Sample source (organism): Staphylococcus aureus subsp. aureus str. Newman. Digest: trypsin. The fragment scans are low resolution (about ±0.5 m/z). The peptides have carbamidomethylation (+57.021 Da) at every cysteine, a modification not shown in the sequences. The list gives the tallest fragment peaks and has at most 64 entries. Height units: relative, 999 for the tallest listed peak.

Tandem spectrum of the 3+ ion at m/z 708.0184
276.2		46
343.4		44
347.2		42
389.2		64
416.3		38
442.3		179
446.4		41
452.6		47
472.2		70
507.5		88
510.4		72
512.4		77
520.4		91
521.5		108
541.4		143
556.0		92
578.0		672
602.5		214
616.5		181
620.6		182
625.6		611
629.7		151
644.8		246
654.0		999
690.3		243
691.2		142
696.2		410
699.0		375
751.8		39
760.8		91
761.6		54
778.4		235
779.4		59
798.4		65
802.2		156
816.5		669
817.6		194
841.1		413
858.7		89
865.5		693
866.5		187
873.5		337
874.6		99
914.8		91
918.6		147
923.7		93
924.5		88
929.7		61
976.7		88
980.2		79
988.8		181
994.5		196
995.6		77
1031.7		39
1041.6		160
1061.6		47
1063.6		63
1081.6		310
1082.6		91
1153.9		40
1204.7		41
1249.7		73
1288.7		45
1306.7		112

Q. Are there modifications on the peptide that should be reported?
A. The answer is no.

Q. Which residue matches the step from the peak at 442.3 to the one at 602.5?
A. The match is cysteine (C) with carbamidomethylation: gap 160.2, residue mass 160.0.

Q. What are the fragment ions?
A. y2 = 276.2; b3 = 343.4; y3 = 389.2; b4 = 442.3; b10-H2O++ = 512.4; y4 = 520.4; b10++ = 521.5; y9++ = 541.4; b11-H2O++ = 556.0; b5 = 602.5; y11-H2O++ = 616.5; b12-H2O++ = 620.6; y11++ = 625.6; b12++ = 629.7; y12++ = 654.0; y14++ = 760.8; y6 = 778.4; y6 iso1 = 779.4; b7-H2O = 798.4; b15++ = 802.2; b7 = 816.5; b7 iso1 = 817.6; y15++ = 841.1; b16-H2O++ = 858.7; y7 = 865.5; y7 iso1 = 866.5; b8 = 873.5; b8 iso1 = 874.6; b18++ = 988.8; y8 = 994.5; y8 iso1 = 995.6; b10 = 1041.6; y9 = 1081.6; y9 iso1 = 1082.6; y11 = 1249.7; y12-H2O = 1288.7; y12 = 1306.7

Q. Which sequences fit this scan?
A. {"TKIVCTIGPASESEEMIEK": 0.99}

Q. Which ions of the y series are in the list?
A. y2, y3, y4, y6, y7, y8, y9, y11, y12, y14 and y15.

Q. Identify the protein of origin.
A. Pyruvate kinase (pyk, Q99TG5), residues 4 to 22.